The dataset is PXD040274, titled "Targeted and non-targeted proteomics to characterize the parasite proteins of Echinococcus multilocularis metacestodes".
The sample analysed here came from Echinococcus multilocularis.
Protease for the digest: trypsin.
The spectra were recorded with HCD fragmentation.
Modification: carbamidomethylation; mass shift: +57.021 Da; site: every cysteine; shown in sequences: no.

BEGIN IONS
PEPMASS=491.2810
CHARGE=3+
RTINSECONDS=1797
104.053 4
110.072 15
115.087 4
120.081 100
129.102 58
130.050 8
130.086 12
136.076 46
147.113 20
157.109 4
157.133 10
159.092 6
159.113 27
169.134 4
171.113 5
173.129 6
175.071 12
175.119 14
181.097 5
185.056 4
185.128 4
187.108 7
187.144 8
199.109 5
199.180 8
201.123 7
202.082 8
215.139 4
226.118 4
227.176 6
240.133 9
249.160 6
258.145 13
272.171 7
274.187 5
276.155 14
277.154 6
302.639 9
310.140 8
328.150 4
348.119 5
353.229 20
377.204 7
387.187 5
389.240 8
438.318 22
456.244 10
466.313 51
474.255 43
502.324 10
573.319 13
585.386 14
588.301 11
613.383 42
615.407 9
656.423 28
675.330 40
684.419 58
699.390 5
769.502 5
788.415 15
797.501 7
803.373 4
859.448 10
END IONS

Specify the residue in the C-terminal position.
Lysine (K).

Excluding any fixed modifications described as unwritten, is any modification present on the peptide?
None.

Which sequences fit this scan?
#1 RPVIFALSNPTEK: 0.99

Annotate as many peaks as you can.
147.113  y1
276.155  y2
377.204  y3
474.255  y4
588.301  y5
675.330  y6
788.415  y7
859.448  y8
353.229  b3
466.313  b4
613.383  b5
684.419  b6
797.501  b7
129.102  y1-H2O
130.086  y1-NH3
258.145  y2-H2O
456.244  y4-H2O
438.318  a4
585.386  a5
656.423  a6
769.502  a7
157.133  internal AL-CO
171.113  internal PT-CO
173.129  internal LS-CO
181.097  internal PT-H2O
185.128  internal AL
199.109  internal PT
201.123  internal LS
202.082  internal SN
310.140  internal PTE-H2O
328.150  internal PTE
120.081  imm(F)

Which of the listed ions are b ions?
b3, b4, b5, b6 and b7.

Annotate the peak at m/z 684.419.
The peak at m/z 684.419 belongs to b6, i.e. the first 6 residues (RPVIFA), charge 1+.

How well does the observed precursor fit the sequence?
The calculated m/z comes out at 491.2804, for an error of +1.2 ppm.

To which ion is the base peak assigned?
The ion observed at m/z 120.081 is imm(F). It represents the immonium ion of phenylalanine.